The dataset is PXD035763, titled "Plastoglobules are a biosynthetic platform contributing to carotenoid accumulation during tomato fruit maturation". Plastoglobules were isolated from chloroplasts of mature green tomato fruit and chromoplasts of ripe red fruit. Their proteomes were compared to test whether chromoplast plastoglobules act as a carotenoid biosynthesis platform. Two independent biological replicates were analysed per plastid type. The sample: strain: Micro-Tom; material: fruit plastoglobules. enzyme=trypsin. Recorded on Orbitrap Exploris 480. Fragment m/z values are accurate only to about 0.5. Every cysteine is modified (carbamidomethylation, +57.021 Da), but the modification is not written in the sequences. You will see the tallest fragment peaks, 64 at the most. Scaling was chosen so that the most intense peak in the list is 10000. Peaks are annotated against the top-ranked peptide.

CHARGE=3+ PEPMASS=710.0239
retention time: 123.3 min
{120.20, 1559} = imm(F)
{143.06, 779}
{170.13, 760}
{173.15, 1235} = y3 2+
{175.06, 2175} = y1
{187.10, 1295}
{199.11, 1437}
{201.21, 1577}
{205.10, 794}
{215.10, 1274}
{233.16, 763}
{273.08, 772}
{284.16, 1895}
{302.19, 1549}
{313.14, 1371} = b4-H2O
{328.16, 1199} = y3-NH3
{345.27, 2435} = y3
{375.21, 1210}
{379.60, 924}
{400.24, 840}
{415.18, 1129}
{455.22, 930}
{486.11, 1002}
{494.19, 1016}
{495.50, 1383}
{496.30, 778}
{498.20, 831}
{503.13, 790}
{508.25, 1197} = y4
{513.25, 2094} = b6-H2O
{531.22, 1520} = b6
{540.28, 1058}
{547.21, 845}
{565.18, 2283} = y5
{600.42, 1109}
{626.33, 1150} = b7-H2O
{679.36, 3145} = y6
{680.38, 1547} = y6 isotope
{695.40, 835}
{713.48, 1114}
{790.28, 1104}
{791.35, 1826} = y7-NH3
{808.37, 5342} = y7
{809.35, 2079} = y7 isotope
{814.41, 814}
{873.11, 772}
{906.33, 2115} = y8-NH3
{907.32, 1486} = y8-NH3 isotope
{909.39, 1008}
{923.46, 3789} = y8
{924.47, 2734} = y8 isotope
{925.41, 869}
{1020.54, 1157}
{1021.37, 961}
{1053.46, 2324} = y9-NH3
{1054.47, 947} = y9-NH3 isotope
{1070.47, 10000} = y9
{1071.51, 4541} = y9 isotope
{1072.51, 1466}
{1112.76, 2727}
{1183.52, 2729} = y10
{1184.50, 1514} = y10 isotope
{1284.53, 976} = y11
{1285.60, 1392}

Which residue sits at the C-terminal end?
R (arginine).

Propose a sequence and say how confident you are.
GGTDSIISLTLFDENGYGIR
Certainty: very high

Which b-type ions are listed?
b6.

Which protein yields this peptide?
PLAT domain-containing protein (LOC101262805, A0A3Q7G505), residues 49 to 68.

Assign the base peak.
m/z 1070.47, ion y9, the last 9 residues (FDENGYGIR), charge 1+.

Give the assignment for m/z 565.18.
m/z 565.18 represents y5, namely the last 5 residues (GYGIR), charge 1+.